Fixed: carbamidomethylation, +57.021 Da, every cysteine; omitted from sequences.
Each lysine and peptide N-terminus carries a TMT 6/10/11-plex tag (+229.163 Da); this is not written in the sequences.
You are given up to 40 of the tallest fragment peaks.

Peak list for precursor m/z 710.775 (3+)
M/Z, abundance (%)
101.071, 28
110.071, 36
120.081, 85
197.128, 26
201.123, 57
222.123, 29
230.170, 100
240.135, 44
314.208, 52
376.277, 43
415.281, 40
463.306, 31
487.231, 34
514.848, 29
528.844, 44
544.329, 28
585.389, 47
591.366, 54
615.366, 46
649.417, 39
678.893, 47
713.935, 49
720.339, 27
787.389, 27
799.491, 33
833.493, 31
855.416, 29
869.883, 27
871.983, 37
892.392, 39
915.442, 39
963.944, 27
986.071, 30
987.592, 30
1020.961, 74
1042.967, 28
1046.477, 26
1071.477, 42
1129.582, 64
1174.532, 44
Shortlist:
1) KLEVQLQELQSK (99%)
Molecular formula: C87[13C]12H171N20[15N]3O27; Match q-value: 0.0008; Protein's organism: Felis catus; Measured neutral mass: 2129.303 Da
Annotation: y1 376.277 | y2 463.306 | y3 591.366 | y5 833.493 | b3²⁺ 415.281 | b5²⁺ 528.844 | b6²⁺ 585.389 | b7²⁺ 649.417 | b8²⁺ 713.935 | Imm-Q 101.071 | cleaved tag 230.170

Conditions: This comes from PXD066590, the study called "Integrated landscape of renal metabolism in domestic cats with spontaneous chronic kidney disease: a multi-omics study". Sample from Felis catus. Recorded for this sample: material: kidney medulla. Digestion enzyme: trypsin. Instrument for these spectra: Orbitrap Fusion Lumos.